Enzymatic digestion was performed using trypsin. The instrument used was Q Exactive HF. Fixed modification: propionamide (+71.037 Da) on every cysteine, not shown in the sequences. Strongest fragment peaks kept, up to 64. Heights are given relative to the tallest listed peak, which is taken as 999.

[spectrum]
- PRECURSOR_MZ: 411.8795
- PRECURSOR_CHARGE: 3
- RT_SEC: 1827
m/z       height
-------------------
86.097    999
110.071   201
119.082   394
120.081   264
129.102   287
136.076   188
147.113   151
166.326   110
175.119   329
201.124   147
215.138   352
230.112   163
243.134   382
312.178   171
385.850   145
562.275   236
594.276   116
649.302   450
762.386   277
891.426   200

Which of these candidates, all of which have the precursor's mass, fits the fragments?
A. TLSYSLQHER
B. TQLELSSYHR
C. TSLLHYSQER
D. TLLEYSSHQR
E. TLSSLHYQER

Final answer: B, TQLELSSYHR. Number of matched b and y ions: 2 for A, 7 for B, 1 for C, 2 for D and 2 for E.

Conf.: confident
Assigned peaks: 86.097: Imm-L/I, 110.071: Imm-H, 136.076: Imm-Y, 175.119: y1+, 201.124: internal LS, 215.138: internal LE-CO, 230.112: b2+, 243.134: internal LE, 312.178: y2+, 562.275: y4+, 649.302: y5+, 762.386: y6+, 891.426: y7+